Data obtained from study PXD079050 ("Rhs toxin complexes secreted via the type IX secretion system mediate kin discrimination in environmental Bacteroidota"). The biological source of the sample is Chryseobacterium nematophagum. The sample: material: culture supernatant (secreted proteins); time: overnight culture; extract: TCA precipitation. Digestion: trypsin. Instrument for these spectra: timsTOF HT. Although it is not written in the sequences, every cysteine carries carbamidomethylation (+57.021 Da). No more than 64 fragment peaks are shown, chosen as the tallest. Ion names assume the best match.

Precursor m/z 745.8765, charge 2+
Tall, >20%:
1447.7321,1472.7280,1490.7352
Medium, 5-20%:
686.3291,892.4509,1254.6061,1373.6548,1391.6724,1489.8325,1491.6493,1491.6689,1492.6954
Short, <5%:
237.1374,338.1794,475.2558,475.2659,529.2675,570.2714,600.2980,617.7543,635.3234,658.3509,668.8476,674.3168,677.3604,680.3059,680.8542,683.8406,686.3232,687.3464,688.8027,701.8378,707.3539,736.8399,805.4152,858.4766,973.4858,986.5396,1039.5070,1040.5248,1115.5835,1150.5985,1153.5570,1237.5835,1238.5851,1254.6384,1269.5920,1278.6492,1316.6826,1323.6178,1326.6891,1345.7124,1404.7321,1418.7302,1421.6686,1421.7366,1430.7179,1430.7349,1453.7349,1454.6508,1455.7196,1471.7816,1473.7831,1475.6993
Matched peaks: y_5 at 475.2659 | y_7 +TT at 677.3604 | y_8 +Q at 805.4152 | y_9 +S at 892.4509 | y_10 +F at 1039.5070 | y_11 +N at 1153.5570 | y_12 +T at 1254.6061 | y_13 +H at 1391.6724 | b_2 +VH at 237.1374 | b_3 +T at 338.1794 | b_6 +NFS at 686.3232 | y_12-NH3 at 1237.5835 | y_13-H2O at 1373.6548 | parent at 1490.7352 | y_12-NH3 13C at 1238.5851
Peptide: VHTNFSQTTAATGR
Estimated probability: 0.99
Mods: none
Explained intensity: 44%
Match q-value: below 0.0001
Taxon: Chryseobacterium nematophagum
Precursor neutral mass: 1489.738 Da
Residues whose order the peaks leave open: A10-R14